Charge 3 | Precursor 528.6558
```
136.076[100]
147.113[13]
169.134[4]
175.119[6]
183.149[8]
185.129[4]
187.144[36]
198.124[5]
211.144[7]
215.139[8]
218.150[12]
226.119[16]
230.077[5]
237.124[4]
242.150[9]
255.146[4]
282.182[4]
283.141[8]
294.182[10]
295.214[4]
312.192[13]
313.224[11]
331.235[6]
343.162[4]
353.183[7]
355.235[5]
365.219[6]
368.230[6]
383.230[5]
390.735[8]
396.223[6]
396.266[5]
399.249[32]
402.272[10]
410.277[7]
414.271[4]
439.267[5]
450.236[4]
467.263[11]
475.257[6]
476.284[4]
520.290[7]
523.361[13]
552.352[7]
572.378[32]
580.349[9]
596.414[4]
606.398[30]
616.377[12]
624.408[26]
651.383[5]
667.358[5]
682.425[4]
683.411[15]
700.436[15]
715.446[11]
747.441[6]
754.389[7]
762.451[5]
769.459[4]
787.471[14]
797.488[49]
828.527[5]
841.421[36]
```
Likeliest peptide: KLAPITYPQGLALAK - high
Modified residues: none | Mass error: +0.6 ppm | Intensity explained: 77% | Bonds covered: 11 of 14 | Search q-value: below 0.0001 | Organism: Homo sapiens | Neutral mass: 1582.946 Da | Stretches of unproven order: K1-A3, G10-L11
Fragment annotation: 147.113 [y1], 218.150 [y2], 331.235 [y3], 402.272 [y4], 572.378 [y6], 700.436 [y7], 797.488 [y8], 399.249 [y8^2], 313.224 [b3], 410.277 [b4], 523.361 [b5], 624.408 [b6], 787.471 [b7], 683.411 [y7-NH3], 390.735 [y8-NH3^2], 295.214 [b3-H2O], 606.398 [b6-H2O], 769.459 [b7-H2O], 596.414 [a6], 183.149 [int PI-CO], 185.129 [int LA], 187.144 [int IT-CO], 198.124 [int PQ-CO], 211.144 [int PI], 215.139 [int IT], 226.119 [int PQ], 242.150 [int GLA], 282.182 [int LAP], 283.141 [int PQG], 294.182 [int PIT-H2O], 312.192 [int PIT], 355.235 [int GLAL], 383.230 [int APIT], 396.223 [int PQGL], 467.263 [int PQGLA], 475.257 [int PITY], 580.349 [int PQGLAL], 136.076 [imm. Y]

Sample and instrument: Biological source: Homo sapiens. Sample conditions: strain: OSU-CLL; material: cells; treatment: alkyne-tagged analog 19; time: 2 h; extract: click-chemistry biotin azide streptavidin pull-down, tryptic digest. The digest was prepared with trypsin. Precursors were fragmented using HCD; instrument: Orbitrap Fusion Lumos.